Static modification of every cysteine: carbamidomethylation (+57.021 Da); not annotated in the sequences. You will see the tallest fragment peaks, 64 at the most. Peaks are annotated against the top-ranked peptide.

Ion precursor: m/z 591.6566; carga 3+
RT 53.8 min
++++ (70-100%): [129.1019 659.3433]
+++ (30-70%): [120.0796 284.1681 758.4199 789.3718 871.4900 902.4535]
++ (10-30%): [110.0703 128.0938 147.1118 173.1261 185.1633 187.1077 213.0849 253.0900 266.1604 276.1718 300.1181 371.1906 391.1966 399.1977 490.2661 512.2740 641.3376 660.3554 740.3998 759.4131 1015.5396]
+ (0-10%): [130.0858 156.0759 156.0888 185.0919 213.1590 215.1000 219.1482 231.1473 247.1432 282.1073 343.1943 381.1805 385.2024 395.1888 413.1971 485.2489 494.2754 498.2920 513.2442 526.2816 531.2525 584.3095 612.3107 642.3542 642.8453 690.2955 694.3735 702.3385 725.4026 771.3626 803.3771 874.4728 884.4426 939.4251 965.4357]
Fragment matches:
147.11: y1
284.17: y2
399.20: y3
512.27: y4
659.34: y5
758.42: y6
871.49: y7
642.35: y11^2
276.17: b2
391.20: b3
490.27: b4
702.34: b6
789.37: b7
395.19: b7^2
902.45: b8
1015.54: b9
129.10: y1-H2O
130.09: y1-NH3
266.16: y2-H2O
381.18: y3-H2O
494.28: y4-H2O
641.34: y5-H2O
740.40: y6-H2O
371.19: y6-NH3^2
771.36: b7-H2O
884.44: b8-H2O
185.09: int(PD-CO)
185.16: int(LV-CO)
187.11: int(DV-CO)
213.08: int(PD)
213.16: int(LV)
215.10: int(DV)
219.15: int(VF-CO)
247.14: int(VF)
253.09: int(DH)
282.11: int(PDS-H2O)
300.12: int(PDS)
343.19: int(KDV)
413.20: int(PDSL)
513.24: int(FLDH)
526.28: int(PDSLL)
110.07: imm H
120.08: imm F
Assignment: FKDVPDSLLVFLDHK
ID confidence: 0.99
Modified residues: none
Formula: C84H129N19O23
Error: -1.6 ppm
Explained intensity: 83%
Backbone bonds with an ion: 12 of 14
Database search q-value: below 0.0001
Residues whose order the peaks leave open: F1-K2, P5-D6

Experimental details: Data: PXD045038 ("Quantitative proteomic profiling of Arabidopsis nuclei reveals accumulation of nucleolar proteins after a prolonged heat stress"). Taxon: Arabidopsis thaliana. The study asks how heat stress changes the nuclear proteome of Arabidopsis seedlings. Nuclei were isolated from 15-day-old Col-0 seedlings at 22 °C, after 37 °C for 4 h or 24 h, and after 24 h recovery at 22 °C, with three biological replicates each, and analysed by label-free quantification. The digestion used trypsin. Instrument = Q Exactive Plus.